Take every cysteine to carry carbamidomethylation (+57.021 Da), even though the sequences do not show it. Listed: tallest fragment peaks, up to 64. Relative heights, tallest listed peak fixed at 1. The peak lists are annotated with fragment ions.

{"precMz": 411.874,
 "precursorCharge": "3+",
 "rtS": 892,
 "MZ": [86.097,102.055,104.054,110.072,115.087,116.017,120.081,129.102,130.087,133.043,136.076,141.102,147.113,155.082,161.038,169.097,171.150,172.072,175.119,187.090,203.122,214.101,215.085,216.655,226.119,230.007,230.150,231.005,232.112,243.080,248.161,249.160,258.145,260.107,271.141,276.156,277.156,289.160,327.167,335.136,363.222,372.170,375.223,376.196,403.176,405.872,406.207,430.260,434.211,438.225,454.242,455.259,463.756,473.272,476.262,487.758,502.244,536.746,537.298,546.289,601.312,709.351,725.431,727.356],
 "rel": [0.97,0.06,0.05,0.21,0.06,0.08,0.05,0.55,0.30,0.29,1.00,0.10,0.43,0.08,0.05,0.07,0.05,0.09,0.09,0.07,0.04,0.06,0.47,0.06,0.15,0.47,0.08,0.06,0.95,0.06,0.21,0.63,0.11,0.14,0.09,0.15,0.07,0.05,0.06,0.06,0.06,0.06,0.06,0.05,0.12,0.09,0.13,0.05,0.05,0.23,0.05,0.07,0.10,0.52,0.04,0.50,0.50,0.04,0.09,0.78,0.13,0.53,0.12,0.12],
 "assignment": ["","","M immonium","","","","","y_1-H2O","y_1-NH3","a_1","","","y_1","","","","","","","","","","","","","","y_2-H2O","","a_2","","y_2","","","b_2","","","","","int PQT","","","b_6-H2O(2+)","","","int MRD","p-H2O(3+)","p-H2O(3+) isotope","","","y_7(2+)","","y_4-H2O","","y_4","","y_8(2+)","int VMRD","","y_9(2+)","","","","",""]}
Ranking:
#1 CVVMRDPQTK (confident, 99%)
Molecular formula: C50H88N16O16S2 | Theoretical neutral mass: 1232.6006 Da | Share of listed intensity explained: 41% | Cleavages seen: 6 of 9 | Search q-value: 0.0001 | Protein's organism: Homo sapiens | Neutral mass: 1232.600 Da

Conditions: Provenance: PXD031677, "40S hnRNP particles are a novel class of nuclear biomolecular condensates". The sample was obtained from Homo sapiens. Protein digestion was performed with trypsin.